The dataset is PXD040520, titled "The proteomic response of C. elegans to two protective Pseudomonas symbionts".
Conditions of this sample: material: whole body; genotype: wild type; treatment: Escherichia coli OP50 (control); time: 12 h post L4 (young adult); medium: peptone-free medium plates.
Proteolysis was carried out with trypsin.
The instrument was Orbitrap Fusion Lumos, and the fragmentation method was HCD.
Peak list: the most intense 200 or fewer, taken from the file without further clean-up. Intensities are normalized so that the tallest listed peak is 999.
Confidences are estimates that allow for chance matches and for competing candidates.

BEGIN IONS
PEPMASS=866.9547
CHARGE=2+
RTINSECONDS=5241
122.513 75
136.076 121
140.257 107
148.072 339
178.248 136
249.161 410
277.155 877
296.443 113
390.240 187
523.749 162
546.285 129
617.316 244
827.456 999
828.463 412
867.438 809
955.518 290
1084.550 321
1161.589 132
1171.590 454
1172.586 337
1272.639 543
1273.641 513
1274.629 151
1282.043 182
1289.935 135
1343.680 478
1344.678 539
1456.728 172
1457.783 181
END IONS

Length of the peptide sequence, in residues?
The peptide has 15 residues.

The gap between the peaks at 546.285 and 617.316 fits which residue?
The gap equals 71.031 and corresponds to alanine (A), which has a residue mass of 71.037.

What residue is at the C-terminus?
Arginine (R)

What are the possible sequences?
1. YLIATSEQPIAAYHR	99%

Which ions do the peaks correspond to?
* 136.08 = immonium Y
* 249.16 = a2+
* 277.16 = b2+
* 390.24 = b3+
* 546.29 = y4+
* 617.32 = y5+
* 827.46 = y7+
* 828.46 = y7+ M+1
* 955.52 = y8+
* 1084.55 = y9+
* 1171.59 = y10+
* 1172.59 = y10+ M+1
* 1272.64 = y11+
* 1273.64 = y11+ M+1
* 1343.68 = y12+
* 1344.68 = y12+ M+1

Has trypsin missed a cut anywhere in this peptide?
Zero missed sites.

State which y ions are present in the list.
y4, y5, y7, y8, y9, y10, y11 and y12.

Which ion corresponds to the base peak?
m/z 827.456 corresponds to y7+, i.e. the last 7 residues (PIAAYHR), charge 1+.